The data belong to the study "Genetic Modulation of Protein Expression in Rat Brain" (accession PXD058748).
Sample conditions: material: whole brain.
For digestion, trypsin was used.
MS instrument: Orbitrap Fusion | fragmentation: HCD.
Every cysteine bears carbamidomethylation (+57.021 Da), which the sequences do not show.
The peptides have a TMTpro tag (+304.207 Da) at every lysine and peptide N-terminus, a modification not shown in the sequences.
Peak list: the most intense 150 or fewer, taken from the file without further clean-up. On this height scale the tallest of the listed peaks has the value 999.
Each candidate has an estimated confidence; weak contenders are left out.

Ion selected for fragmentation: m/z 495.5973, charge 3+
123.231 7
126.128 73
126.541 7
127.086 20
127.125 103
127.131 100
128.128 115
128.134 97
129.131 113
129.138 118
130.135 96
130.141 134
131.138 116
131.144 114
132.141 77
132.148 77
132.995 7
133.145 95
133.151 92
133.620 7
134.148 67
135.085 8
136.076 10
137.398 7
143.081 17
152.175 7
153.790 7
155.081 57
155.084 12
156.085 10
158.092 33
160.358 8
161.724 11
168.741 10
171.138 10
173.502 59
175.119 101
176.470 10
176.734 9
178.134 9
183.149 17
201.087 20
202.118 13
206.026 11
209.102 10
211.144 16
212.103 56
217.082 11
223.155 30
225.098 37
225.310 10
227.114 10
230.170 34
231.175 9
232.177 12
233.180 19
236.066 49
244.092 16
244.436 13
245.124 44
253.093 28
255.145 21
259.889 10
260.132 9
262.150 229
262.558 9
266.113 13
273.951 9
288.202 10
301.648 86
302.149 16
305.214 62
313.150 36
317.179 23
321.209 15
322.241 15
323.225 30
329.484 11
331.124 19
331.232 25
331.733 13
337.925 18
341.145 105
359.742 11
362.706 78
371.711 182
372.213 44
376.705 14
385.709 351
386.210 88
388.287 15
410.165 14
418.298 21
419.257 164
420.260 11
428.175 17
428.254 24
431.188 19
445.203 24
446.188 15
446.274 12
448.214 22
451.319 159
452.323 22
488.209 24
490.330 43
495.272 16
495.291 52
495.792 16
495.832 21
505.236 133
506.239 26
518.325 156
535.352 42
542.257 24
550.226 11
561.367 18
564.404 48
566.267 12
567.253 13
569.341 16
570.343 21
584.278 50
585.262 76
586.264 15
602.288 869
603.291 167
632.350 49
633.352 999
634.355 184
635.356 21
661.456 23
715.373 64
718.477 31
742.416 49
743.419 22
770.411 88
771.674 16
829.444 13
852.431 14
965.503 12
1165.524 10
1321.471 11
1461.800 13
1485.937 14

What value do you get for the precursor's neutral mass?
1483.770 Da, which is the difference m/z − 1.00728 multiplied by 3.

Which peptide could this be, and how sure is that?
- NVDHLPGGESR (prob. 0.99)

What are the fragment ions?
126.128	reporter
127.086	internal PG-CO
127.125	reporter
127.131	reporter
128.128	reporter
128.134	reporter
129.131	reporter
129.138	reporter
130.135	reporter
130.141	reporter
131.138	reporter
131.144	reporter
132.141	reporter
132.148	reporter
133.145	reporter
133.151	reporter
134.148	reporter
155.081	internal PG
156.085	internal PG 13C
158.092	y1-NH3
175.119	y1
183.149	internal LP-CO
211.144	internal LP
212.103	internal PGG
217.082	internal ES
225.098	internal DH-CO
244.092	internal GGE
245.124	y2-NH3
253.093	internal DH
262.150	y2
301.648	y6 2+
302.149	y6 2+ 13C
305.214	cleaved tag
331.124	internal GGES
341.145	internal PGGE
376.705	b4-H2O 2+
385.709	b4 2+
386.210	b4 2+ 13C
419.257	b1
420.260	b1 13C
428.175	internal PGGES
431.188	y4-NH3
448.214	y4
488.209	y5-NH3
490.330	a2
505.236	y5
506.239	y5 13C
518.325	b2
584.278	y6-H2O
585.262	y6-NH3
586.264	y6-NH3 13C
602.288	y6
603.291	y6 13C
633.352	b3
634.355	b3 13C
635.356	b3 13C2
715.373	y7
742.416	a4
743.419	a4 13C
770.411	b4
852.431	y8

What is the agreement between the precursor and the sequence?
Computed m/z 495.5974, giving -0.2 ppm error.

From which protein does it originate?
TBC1 domain family member 1 (Tbc1d1, A0A8I5ZMX5), residues 631 to 641.

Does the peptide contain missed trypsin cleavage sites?
No missed cleavages.